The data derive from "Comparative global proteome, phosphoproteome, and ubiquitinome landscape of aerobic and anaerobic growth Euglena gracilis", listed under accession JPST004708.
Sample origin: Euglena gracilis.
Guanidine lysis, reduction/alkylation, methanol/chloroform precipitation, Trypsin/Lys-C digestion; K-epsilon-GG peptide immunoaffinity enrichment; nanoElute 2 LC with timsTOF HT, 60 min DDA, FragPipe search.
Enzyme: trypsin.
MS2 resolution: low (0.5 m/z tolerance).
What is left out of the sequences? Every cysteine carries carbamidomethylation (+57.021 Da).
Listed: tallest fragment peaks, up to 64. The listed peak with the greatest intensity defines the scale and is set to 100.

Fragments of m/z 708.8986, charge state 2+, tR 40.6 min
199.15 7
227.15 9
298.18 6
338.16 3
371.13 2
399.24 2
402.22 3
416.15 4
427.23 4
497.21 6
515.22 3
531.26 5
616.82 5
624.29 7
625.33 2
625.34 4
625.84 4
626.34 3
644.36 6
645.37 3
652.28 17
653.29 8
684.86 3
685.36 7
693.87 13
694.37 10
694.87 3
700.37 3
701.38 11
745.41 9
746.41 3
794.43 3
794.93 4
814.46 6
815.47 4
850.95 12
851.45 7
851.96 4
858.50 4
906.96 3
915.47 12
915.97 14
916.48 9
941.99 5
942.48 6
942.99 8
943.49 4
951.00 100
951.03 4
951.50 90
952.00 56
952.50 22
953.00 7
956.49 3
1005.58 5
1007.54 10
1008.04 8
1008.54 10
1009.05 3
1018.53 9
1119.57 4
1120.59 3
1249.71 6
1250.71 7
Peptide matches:
#1 LALTGM(+15.99)LGLEVQR, 0.90
Formula: C61H109N17O19S
Monoisotopic mass: 1415.7806 Da
Cleavages seen: 9 of 12
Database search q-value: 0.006
From protein: Chloroplast light-harvesting complex I protein (Lhca5, A8HPC6)
Position in protein: 325-337
Observed mass: 1415.783 Da
Residues whose order the peaks leave open: G5-M6, V11-R13
Explained peaks: 402.22: y3; 531.26: y4; 644.36: y5; 701.38: y6; 814.46: y7; 1018.53: y9; 1119.57: y10; 616.82: y11^2; 652.28: y12^2; 298.18: b3; 399.24: b4; 371.13: a4; 745.41: a8; 858.50: a9; 645.37: y5 13C; 815.47: y7 13C; 1120.59: y10 13C